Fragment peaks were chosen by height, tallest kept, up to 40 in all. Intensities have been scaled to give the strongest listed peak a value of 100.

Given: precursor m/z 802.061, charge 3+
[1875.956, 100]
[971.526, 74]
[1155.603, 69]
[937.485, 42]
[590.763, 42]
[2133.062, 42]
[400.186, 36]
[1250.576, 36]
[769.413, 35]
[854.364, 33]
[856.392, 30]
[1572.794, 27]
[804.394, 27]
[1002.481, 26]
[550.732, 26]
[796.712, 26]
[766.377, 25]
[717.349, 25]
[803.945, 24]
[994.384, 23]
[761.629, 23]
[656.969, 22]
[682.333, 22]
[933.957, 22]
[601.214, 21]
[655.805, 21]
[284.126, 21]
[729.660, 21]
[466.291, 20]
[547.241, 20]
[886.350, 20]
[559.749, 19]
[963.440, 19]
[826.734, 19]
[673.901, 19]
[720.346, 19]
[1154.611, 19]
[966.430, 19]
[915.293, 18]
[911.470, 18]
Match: AAEQMSTLPIDAPSPLENLEQK with a sodium ion in place of a proton (+21.982 Da) (unlocalised)
Probability correct: 0.40
Competing matches: something unlisted 0.60
Precursor neutral mass: 2403.161 Da
Assigned peaks:
937.49: y_17^2
2133.06: y_19
400.19: b_4
1250.58: b_12
1572.79: y_14
1154.61: y_10

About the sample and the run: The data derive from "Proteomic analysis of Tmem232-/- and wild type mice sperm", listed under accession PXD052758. The sample originates from Mus musculus. Conditions of this sample: material: sperm from caudal epididymis; time: 8 weeks old; multiplexed genotypes: Tmem232 knockout and wild type. Cleavage enzyme: trypsin. Data were collected on timsTOF Pro. The software merged each recognised isotope cluster into one peak at charge 1.